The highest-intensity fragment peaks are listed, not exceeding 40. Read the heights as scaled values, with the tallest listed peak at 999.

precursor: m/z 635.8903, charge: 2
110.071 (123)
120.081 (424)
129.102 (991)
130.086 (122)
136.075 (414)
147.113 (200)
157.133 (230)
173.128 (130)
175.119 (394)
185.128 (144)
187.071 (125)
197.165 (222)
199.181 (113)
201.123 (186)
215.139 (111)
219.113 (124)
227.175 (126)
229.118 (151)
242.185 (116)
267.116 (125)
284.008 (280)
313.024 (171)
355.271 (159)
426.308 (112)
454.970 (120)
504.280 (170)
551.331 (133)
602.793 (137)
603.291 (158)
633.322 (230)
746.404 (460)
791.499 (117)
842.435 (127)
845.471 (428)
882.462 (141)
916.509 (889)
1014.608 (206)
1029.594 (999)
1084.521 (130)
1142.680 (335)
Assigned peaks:
int IA-CO: 157.133
int SI-CO: 173.128
y1: 175.119
int IA: 185.128
int LI-CO: 199.181
int SI: 201.123
int LI: 227.175
b2: 242.185
b3: 355.271
b4: 426.308
y4: 504.280
y5: 633.322
y6: 746.404
y7: 845.471
y8: 916.509
y9: 1029.594
y10: 1142.680
Leading candidate: KLIAVLESIER
Probability correct: 99%
Mods: none
Calculated monoisotopic mass: 1269.7656 Da
Precursor error: +0.3 ppm
Bond coverage: 8 of 10
From protein: E3 ubiquitin-protein ligase HECTD1 (HECTD1, Q9ULT8)
Taxon: Homo sapiens
Precursor neutral mass: 1269.766 Da
Residues the ladder does not order: S8-E10

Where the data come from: The sample originates from Homo sapiens. The protein sample was treated with trypsin for digestion. Peptides were fragmented with HCD.